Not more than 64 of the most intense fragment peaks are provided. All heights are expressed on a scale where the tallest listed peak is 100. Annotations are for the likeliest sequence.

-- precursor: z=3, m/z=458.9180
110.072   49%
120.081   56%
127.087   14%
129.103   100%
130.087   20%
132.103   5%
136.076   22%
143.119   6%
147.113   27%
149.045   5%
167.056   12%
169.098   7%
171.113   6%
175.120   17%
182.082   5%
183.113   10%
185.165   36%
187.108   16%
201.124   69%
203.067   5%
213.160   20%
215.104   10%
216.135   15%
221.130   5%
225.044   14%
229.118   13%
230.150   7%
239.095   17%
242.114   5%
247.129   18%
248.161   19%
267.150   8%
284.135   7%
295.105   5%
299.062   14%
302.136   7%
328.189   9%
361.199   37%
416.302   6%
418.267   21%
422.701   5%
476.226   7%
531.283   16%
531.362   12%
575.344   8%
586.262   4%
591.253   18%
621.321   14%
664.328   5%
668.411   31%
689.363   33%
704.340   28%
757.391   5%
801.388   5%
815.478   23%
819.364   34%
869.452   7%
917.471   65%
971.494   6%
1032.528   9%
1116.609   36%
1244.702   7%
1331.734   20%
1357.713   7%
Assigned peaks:
| m/z | ion |
|---|---|
| 129.103 | y1-H2O |
| 201.124 | y4-NH3++ |
| 120.081 | Imm-F |
| 110.072 | Imm-H |
| 1116.609 | y10 |
| 668.411 | y6 |
| 147.113 | y1 |
| 815.478 | y7 |
| 418.267 | y4 |
| 130.087 | y1-NH3 |
| 248.161 | y2 |
| 230.150 | y2-H2O |
| 302.136 | SDV internal |
| 242.114 | b2-NH3 |
| 422.701 | b7++ |
Putative peptide: SK[+43.0058]SDVFHLGLTK
Match probability: 90%
Close rivals: none in contention
Mods: carbamylation on K2 | Elemental formula: C61H99N17O19 | Matched intensity: 41%

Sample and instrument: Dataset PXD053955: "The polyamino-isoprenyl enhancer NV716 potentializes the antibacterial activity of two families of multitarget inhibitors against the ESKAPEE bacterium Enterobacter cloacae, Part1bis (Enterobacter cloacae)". The sample derives from Enterobacter cloacae. The sample: strain: ATCC 23355; material: cell lysate; extract: streptavidin enrichment of click-labelled proteins. Peptides were produced with trypsin as the protease. Recorded on Q Exactive Plus. Charge deconvolution was applied to those fragments whose charge was readable.